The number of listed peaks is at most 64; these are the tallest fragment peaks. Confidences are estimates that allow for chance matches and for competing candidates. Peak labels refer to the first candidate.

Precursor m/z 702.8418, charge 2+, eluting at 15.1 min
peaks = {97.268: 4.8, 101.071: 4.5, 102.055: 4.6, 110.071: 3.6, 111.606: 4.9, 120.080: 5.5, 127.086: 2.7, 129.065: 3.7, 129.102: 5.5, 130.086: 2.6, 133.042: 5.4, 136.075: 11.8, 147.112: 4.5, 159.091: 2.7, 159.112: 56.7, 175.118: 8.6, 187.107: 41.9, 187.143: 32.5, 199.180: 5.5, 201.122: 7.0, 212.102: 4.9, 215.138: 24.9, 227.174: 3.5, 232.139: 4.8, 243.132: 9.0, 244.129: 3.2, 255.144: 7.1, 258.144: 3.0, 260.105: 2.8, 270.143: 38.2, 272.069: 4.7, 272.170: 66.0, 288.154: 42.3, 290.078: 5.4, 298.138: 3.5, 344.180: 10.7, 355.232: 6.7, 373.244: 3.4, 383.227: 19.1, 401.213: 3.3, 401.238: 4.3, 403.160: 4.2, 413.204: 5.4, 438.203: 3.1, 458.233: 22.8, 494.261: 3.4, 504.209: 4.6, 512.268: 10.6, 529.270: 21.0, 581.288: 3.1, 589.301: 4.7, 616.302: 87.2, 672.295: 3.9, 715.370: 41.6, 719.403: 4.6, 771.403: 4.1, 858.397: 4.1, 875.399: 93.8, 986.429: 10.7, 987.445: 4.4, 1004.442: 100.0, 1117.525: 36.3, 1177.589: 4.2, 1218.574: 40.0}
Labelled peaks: y9 1004.442, y8 875.399, y6 616.302, y2 272.170, a2 159.112, b3 288.154, b2 187.107, y7 715.370, y11 1218.574, b3-H2O 270.143, y10 1117.525, int. TL-CO 187.143, int. TL 215.138, y4 458.233, y5 529.270, b4-H2O 383.227, int. TLE 344.180, y9-H2O 986.429, b5-H2O 512.268, int. LE 243.132, y1 175.118, y2-NH3 255.144, int. VT 201.122, imm C(cam) 133.042, int. EC[Carbamidomethyl] 290.078, int. EC[Carbamidomethyl]-H2O 272.069, int. TLEC[Carbamidomethyl] 504.209, imm E 102.055, int. AG-CO 101.071, b4 401.238, int. LEC[Carbamidomethyl] 403.160, b8-H2O 858.397, b6-H2O 672.295, int. AG 129.065, a4 373.244, y3 401.213, y8^2+ 438.203, int. VSA 258.144, int. C[Carbamidomethyl]V 260.105
Peptide: SVTLEC[Carbamidomethyl]VSAGEPR
Estimated confidence: 0.99
Modified residues: carbamidomethylation on C6 | Theoretical neutral mass: 1403.6715 Da | Error: -1.7 ppm | Cleavages seen: 11 of 12

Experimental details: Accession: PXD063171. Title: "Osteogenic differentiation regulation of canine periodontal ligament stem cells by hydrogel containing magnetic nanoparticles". Sample organism: Canis lupus lupus. The sample: material: periodontal ligament stem cells. The sample was digested using trypsin. The experiment used Q Exactive as its mass spectrometer.